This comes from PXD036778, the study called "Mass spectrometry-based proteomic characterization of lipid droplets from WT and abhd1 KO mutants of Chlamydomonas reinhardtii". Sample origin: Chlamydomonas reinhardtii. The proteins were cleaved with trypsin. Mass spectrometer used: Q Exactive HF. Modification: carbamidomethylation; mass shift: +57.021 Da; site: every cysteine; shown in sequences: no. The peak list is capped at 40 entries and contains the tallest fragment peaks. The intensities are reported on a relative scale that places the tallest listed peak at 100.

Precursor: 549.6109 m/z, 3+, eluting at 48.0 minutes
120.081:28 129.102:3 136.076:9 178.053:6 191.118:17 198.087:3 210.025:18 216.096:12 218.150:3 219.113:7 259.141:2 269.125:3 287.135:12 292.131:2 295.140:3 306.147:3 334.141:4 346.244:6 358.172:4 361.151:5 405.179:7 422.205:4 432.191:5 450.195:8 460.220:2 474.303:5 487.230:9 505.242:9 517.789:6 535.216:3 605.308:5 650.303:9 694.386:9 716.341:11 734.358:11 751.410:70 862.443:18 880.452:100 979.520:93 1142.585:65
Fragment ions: 218.150 (y2) | 346.244 (y3) | 474.303 (y4) | 694.386 (y6) | 751.410 (y7) | 880.452 (y8) | 979.520 (y9) | 1142.585 (y10) | 219.113 (b2) | 306.147 (b3) | 505.242 (b6) | 129.102 (y1-18) | 862.443 (y8-18) | 487.230 (b6-18) | 191.118 (a2) | 198.087 (ASG-18 internal) | 216.096 (ASG internal) | 287.135 (ASGA internal) | 292.131 (YQ internal) | 120.081 (Imm-F) | 136.076 (Imm-Y)
ID: FASGAAYVEGGYQKAK
Match probability: 99%
PTMs: none
Elemental formula: C75H111N19O23
Error: +0.5 ppm
Bonds covered: 10 of 15
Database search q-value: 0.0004
Protein match: Uncharacterized protein (CHLRE_09g405500v5, A0A2K3DF70)
Residues: 22-37
Measured neutral mass: 1645.811 Da
Residues whose order the peaks leave open: F1-A2, G4-A6, G11-Y12, A15-K16